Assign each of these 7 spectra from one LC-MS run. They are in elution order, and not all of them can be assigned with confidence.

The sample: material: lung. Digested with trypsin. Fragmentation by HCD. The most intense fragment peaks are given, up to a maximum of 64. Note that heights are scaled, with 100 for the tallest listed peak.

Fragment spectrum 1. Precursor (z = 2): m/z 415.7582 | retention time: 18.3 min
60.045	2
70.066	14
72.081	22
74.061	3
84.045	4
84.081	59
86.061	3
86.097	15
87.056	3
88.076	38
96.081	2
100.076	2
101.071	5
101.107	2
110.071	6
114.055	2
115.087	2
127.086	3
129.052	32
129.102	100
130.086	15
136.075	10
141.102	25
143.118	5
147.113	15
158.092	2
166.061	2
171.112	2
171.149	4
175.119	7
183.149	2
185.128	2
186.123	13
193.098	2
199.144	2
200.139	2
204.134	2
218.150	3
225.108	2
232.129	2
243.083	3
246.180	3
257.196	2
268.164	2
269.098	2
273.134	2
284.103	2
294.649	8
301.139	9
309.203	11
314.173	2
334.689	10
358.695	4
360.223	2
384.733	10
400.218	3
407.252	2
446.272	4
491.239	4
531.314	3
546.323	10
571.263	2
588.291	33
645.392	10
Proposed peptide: [Carbamidomethyl]-KVSVNVK
Certainty: 0.85
Alternative assignments: something unlisted [0.15]
Modifications: carbamidomethylation on the N-terminus
Assigned peaks:
ion	m/z
immonium S	60.05
immonium V	72.08
immonium K-NH3	84.08
immonium N	87.06
immonium K	101.11
y1-H2O	129.10
y1-NH3	130.09
y1	147.11
b1	186.12
y2	246.18
a2	257.20
b2-NH3	268.16
y3	360.22
y5	546.32
y6	645.39

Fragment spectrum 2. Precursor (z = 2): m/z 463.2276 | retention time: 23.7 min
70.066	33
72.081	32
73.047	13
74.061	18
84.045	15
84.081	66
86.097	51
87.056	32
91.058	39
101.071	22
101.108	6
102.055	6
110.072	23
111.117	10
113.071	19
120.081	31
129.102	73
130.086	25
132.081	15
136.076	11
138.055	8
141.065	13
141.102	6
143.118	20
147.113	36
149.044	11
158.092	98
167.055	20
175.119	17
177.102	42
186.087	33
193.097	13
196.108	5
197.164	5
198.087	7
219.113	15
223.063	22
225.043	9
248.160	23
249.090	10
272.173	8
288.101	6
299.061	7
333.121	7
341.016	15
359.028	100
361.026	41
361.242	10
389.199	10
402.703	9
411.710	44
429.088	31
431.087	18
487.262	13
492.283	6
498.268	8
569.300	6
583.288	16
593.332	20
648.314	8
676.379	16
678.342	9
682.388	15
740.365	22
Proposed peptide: [Carbamidomethyl]-GAM[Oxidation]TMLTK
Certainty: 0.70
Alternative assignments: something unlisted [0.30]
Assigned peaks:
ion	m/z
immonium T	74.06
immonium K-NH3	84.08
immonium L/I	86.10
a1	87.06
immonium K	101.11
y1-H2O	129.10
y1-NH3	130.09
y1	147.11
a2	158.09
b2	186.09
y2	248.16
b3	333.12
y3	361.24
y4	492.28
y5	593.33
y6	740.37

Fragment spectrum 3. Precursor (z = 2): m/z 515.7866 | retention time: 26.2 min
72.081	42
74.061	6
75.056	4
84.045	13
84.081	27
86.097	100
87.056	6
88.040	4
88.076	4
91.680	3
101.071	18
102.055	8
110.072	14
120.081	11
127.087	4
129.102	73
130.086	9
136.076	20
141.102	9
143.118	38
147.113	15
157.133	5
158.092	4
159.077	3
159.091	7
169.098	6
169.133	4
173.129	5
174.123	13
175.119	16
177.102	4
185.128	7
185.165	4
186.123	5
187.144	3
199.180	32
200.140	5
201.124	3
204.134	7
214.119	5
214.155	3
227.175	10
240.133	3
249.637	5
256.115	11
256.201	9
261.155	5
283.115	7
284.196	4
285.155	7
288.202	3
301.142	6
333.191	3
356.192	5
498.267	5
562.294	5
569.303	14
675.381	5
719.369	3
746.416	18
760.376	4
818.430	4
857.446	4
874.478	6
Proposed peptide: [Carbamidomethyl]-VQAINVSSR
Certainty: 0.70
Alternative assignments: something unlisted [0.30]
Assigned peaks:
ion	m/z
immonium V	72.08
immonium Q-NH3	84.05
immonium L/I	86.10
immonium N	87.06
immonium Q	101.07
a1	129.10
y1-NH3	158.09
y1	175.12
b2	285.16
b3	356.19
y5	562.29
y6	675.38
y7	746.42
y8-NH3	857.45
y8	874.48

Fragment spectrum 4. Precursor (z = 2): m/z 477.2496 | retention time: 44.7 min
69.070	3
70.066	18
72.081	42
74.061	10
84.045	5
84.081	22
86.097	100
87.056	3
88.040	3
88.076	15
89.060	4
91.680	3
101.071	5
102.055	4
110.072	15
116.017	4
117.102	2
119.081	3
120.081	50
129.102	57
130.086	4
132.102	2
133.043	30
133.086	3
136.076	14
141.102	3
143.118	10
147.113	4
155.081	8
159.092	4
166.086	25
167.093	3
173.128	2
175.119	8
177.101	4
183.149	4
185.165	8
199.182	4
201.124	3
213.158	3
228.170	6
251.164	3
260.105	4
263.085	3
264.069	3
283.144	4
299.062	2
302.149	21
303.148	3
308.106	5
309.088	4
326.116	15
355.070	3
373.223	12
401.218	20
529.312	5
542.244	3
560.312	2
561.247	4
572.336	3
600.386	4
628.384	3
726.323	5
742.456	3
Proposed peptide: KVPGFVC[Carbamidomethyl]F
Certainty: 0.50
Alternative assignments: something unlisted [0.50]
Assigned peaks:
ion	m/z
immonium P	70.07
immonium V	72.08
immonium K-NH3	84.08
immonium F	120.08
immonium C(cam)	133.04
y1	166.09
b2	228.17
int PGF	302.15
y2-H2O	308.11
y2	326.12
int VPGF	401.22
b5	529.31
int PGFVC[Carbamidomethyl]	561.25
a6	600.39
b6	628.38
y6	726.32

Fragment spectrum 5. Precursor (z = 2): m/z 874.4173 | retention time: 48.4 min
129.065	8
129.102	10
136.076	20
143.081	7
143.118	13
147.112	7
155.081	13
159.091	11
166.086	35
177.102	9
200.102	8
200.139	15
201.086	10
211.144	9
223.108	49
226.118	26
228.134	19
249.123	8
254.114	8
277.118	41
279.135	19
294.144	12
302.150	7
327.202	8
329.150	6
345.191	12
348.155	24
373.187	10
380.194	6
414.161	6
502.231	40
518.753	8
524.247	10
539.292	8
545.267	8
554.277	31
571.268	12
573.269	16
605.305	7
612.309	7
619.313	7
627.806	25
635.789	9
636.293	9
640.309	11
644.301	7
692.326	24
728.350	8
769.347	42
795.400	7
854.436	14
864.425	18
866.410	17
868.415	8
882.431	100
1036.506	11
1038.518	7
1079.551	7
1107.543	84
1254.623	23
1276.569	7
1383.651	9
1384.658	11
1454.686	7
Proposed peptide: SGTIGSHELPGAFEAAGF
Certainty: 0.99
Modifications: none
Assigned peaks:
ion	m/z
int GA	129.07
int AA	143.08
int PG	155.08
y1	166.09
int AAG	200.10
int EA	201.09
int LP	211.14
y2	223.11
int PGA	226.12
int FE-CO	249.12
int FE	277.12
y3	294.14
int AFE	348.16
int PGAF	373.19
int HEL	380.19
int PGAFE	502.23
b11++	518.75
b12-H2O++	545.27
b12++	554.28
int PGAFEA	573.27
a7	612.31
b13++	627.81
b7	640.31
b14++	692.33
b8	769.35
a9	854.44
b9-H2O	864.43
y9	866.41
b9	882.43
b11	1036.51
a12	1079.55
b12	1107.54
b13	1254.62
b14	1383.65
b14 iso1	1384.66
b15	1454.69

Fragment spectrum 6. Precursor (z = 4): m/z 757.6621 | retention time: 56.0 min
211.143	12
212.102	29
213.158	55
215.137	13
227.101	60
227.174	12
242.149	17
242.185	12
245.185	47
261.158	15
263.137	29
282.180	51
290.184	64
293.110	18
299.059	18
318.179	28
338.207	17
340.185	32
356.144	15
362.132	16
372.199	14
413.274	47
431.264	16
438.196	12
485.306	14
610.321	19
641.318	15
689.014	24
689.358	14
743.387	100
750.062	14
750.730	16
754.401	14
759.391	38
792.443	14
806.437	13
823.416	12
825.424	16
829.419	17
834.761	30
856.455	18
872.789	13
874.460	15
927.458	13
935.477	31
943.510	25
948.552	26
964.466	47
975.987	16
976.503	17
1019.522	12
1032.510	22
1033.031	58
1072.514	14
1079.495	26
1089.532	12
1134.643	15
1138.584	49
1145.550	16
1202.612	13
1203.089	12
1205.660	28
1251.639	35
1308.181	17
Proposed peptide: VLLSLEHGVWAPNLHFHNPNPEIPALL
Certainty: 0.90
Modifications: none
Assigned peaks:
ion	m/z
b2	213.16
y2-H2O	227.17
y2	245.19
int IPA	282.18
int PEI	340.19
b4	413.27
int PNPE	438.20
b18+++	689.01
b20+++	759.39
b7	792.44
y14++	806.44
b15-NH3++	825.42
b22+++	834.76
b9	948.55
b18++	1033.03
b10	1134.64
b20++	1138.58
b11	1205.66
b22++	1251.64
b23++	1308.18

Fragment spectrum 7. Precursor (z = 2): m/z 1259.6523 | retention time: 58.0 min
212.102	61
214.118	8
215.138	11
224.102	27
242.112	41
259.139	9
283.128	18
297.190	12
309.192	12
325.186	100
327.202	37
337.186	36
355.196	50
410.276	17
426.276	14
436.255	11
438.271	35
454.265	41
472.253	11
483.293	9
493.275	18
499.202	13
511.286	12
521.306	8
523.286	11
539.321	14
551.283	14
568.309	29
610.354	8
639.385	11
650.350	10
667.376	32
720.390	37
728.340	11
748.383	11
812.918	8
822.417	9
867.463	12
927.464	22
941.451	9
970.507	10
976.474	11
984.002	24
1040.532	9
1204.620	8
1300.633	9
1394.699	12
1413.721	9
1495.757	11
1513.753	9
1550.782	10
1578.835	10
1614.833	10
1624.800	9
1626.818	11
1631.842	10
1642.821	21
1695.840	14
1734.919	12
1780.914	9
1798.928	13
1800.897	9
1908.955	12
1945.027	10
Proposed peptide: GVPGSIVNVSSM[Oxidation]VAHVTFPNLITY
Certainty: 0.90
Modifications: oxidation on M12
Assigned peaks:
ion	m/z
y2	283.13
a6	483.29
b6-H2O	493.28
b6	511.29
b7	610.35
y6	720.39
y7	867.46
y10	1204.62
b16	1550.78
y15-CH4SO	1631.84
y15	1695.84
b18-CH4SO	1734.92
b18-H2O	1780.91
b18	1798.93
y17	1908.96